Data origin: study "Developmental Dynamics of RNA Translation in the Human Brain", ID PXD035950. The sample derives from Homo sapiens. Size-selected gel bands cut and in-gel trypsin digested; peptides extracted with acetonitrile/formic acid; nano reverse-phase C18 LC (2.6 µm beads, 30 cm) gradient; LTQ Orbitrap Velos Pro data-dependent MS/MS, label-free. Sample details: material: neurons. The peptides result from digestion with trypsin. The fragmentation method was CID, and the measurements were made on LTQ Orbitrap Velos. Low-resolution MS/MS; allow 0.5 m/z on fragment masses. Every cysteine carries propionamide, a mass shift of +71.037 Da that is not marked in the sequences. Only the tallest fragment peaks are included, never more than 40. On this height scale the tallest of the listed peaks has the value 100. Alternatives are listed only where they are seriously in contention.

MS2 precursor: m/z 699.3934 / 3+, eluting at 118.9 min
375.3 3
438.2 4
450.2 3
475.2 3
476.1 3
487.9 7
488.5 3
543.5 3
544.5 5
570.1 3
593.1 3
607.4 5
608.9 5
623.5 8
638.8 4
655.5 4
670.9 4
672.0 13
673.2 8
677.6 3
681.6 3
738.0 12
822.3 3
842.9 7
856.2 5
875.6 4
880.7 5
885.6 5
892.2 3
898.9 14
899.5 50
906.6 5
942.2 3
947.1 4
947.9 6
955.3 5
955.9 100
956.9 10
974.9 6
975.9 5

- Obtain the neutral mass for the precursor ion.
  Computed: 2095.158 Da. Method: (m/z − 1.00728) × 3.

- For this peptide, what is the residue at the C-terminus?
  Alanine, written A.

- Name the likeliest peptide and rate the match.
  HVPEEVLAVLEQEPIILPA
Match confidence: 0.99

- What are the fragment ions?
  - b17^2+, 955.9
- b16^2+, 898.9
- y6, 623.5
- b9^2+, 487.9
- b11^2+, 608.9
- b10^2+, 544.5
- y8, 880.7
- b8, 875.6

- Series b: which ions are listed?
  b8, b9, b10, b11, b16 and b17.

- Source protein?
  Bleomycin hydrolase (BLMH, Q13867), residues 428 to 446.

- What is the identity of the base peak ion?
  The annotation at m/z 955.9 is b17^2+, which stands for the first 17 residues (HVPEEVLAVLEQEPIIL), charge 2+.